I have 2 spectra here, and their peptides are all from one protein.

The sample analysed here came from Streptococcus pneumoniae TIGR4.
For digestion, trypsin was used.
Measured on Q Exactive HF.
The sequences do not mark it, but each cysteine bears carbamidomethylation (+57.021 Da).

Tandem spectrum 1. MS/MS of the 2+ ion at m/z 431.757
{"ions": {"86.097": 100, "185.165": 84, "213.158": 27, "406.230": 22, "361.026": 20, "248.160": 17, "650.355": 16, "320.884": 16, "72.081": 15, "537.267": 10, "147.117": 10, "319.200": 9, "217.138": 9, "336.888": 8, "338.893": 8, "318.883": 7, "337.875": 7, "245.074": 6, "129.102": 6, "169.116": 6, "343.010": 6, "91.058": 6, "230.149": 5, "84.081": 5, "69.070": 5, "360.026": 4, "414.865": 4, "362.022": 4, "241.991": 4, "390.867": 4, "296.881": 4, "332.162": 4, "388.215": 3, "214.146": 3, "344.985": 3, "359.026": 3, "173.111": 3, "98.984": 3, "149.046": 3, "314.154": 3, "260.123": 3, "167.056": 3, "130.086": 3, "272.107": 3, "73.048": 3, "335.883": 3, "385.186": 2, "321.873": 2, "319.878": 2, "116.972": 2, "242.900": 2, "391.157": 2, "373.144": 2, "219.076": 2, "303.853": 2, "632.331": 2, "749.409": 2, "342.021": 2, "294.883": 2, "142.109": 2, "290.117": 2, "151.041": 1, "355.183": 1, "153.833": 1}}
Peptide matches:
#1 IVIMSATK (confidence 99%)
Peak annotations:
y2 248.160
y3 319.200
y4 406.230
y5 537.267
y6 650.355
y7 749.409
b2 213.158
y1-18 129.102
y1-17 130.086
y2-18 230.149
y4-18 388.215
y6-18 632.331
a2 185.165
int(SAT) 260.123
int(MSA-18) 272.107
int(MSA) 290.117
int(IMS-18) 314.154
int(IMS) 332.162
imm. V 72.081
imm. K-17 84.081
imm. L/I 86.097

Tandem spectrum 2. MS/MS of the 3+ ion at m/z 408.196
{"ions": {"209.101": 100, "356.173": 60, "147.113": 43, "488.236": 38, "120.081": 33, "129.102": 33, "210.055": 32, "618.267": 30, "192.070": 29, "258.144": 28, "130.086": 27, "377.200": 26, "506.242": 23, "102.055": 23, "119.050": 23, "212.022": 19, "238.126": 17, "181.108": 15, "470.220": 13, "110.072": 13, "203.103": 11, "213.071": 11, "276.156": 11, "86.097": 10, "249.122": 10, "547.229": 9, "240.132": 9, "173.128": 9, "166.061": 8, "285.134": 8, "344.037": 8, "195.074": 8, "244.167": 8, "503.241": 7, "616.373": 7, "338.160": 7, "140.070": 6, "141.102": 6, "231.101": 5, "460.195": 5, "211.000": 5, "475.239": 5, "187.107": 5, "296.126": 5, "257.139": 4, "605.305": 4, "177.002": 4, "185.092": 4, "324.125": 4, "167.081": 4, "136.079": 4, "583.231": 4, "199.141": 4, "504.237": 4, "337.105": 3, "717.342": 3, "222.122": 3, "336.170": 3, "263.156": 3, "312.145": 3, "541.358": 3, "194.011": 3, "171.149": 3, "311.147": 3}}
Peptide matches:
#1 AHFFDVETEK (confidence 99%)
Peak annotations:
y1 147.113
y2 276.156
y3 377.200
y4 506.242
y5 605.305
b2 209.101
b3 356.173
b4 503.241
b5 618.267
b6 717.342
y1-18 129.102
y1-17 130.086
y2-18 258.144
y4-18 488.236
b3-18 338.160
a2 181.108
int(HF-28) 257.139
int(HF) 285.134
int(HFFD) 547.229
imm. E 102.055
imm. H 110.072
imm. F 120.081

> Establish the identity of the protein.
Sugar ABC transporter, ATP-binding protein (msmK, A0A0H2UQW6).

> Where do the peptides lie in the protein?
IVIMSATK (206-213), AHFFDVETEK (364-373).

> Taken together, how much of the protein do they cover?
Residues covered: 18; residues in the protein: 376; coverage: 5%.